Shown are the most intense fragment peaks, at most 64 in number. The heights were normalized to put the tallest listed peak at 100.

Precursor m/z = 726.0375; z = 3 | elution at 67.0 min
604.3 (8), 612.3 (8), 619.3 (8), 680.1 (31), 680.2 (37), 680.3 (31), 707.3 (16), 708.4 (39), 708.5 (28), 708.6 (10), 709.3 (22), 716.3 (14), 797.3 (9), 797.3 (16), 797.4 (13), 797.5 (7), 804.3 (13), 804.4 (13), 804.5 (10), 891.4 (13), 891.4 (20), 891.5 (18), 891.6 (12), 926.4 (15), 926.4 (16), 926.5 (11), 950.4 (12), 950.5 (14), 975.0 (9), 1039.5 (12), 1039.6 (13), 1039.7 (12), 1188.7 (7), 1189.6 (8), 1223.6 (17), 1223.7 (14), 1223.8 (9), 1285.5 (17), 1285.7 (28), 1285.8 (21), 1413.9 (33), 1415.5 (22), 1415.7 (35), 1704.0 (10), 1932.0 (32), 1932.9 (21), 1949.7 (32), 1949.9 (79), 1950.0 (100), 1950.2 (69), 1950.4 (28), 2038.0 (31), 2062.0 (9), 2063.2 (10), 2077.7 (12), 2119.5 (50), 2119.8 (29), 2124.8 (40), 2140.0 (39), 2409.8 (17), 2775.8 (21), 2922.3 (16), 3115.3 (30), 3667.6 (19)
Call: ILDLDKSEDQQSSIEQSIK (about even)
Observed mass: 2175.091 Da
Peaks accounted for: y5 at 604.3, y16+++ at 612.3, y7 at 804.4, y8 at 891.4, b17-H2O++ or b17-NH3++ at 950.4, b11 at 1285.7, y17 at 1950.0

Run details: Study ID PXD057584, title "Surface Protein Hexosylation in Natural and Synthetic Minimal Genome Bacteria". Species listed for the study: Mycoplasmoides genitalium G37 and Mycoplasma mycoides subsp. capri str. GM12. The study tests whether the surface protein hexosylation system, which uses hexoses cleaved from exogenous oligosaccharides, is conserved in minimal-genome mycoplasmas, including the synthetic minimal bacterium JCVI-Syn3A. Membrane-enriched proteins were digested and analysed by LC-MS/MS to find hexosylated peptides and sites. Experimental condition: strain: JCVI-Syn3A; material: membrane-enriched cell fraction; genotype: synthetic minimal genome; medium: SP4 medium with 3 mg/mL maltose; time: stationary phase; extract: trypsin/Lys-C digest, C18 cleanup. The protein sample was treated with trypsin for digestion. Analysis was carried out on LTQ Orbitrap Velos Pro. Fragment masses are of low resolution, good to about 0.5 m/z.